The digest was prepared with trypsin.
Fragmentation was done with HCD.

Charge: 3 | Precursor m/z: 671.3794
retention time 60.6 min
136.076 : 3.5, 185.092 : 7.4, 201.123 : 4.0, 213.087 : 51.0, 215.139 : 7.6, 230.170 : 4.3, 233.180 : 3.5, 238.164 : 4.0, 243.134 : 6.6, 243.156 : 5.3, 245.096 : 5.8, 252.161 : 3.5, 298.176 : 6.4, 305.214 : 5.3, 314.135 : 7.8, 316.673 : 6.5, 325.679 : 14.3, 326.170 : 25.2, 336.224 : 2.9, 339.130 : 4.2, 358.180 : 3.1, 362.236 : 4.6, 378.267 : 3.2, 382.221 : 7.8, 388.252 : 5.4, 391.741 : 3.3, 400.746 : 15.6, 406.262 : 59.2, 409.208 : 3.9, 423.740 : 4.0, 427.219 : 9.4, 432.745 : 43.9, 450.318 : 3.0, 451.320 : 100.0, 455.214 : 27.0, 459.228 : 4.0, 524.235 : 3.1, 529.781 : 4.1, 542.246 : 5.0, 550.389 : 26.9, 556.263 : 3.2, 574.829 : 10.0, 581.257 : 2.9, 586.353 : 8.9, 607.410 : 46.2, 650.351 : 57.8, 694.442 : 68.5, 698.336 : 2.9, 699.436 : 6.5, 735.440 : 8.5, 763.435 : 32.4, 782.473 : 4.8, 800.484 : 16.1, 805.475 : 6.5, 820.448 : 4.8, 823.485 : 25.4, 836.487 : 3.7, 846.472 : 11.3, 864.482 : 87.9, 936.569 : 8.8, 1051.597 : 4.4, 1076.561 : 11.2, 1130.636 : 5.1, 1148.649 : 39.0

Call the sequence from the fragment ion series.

The precursor ion (m/z 671.3794, charge 3+) has a neutral mass of 2011.116 Da.

y-ion ladder, read starting at the C-terminus, from H2O plus a proton (19.018):
y1 451.320: +432.302 = K(+304.21)
y2 550.389: +99.069 = V
y3 607.410: +57.021 = G
y4 694.442: +87.032 = S
y5 823.485: +129.043 = E
y6 936.569: +113.084 = L/I
y7 1051.597: +115.028 = D
y8 1148.649: +97.052 = P
Whole peptide (MH+) minus the last y ion: 863.47 = an unread stretch

Stepping through the b ions from the N-terminus, beginning from a proton (1.007):
b1 406.262: +405.255 = T with the terminal +304.21
b3 650.351: +244.089 = a gap, perhaps D + E, or M(+15.99) + P
b4 763.435: +113.084 = L/I
b5 864.482: +101.047 = T
b7 1076.561: +212.079 = a gap, perhaps D + P

Putting the steps together: (+304.21)-T[244.089]LTPDLESGVK(+304.21). This is not a full sequence. Leu and Ile weigh the same, so both are written L.

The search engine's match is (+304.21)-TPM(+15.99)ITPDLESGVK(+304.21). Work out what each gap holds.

PM(+15.99) weighs 244.088, for the gap of 244.089.
Calculated mass 2011.116 Da; observed 2011.116 Da.

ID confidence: very high
Explained peaks:
ion	m/z
y1	451.320
b5	864.482
y4	694.442
b1	406.262
b3	650.351
internal-PD	213.087
y3	607.410
y8	1148.649
b4	763.435
internal-PDLE	455.214
y2	550.389
y5	823.485
internal-PDL	326.170
b5-CH4SO	800.484
b5-H2O	846.472
b7	1076.561
y8++	574.829
internal-ITPD	427.219
b3-CH4SO	586.353
y6	936.569
a4	735.440
internal-TPD	314.135
internal-IT	215.139
internal-PD-CO	185.092
internal-LE	243.134
b4-CH4SO	699.436
y5-H2O	805.475
internal-PM(+15.99)	245.096
intact tag	305.214
y8-H2O	1130.636
internal-PDLES	542.246
y7	1051.597
internal-PM(+15.99)IT	459.228
a5	836.487
a1	378.267
internal-PM(+15.99)I	358.180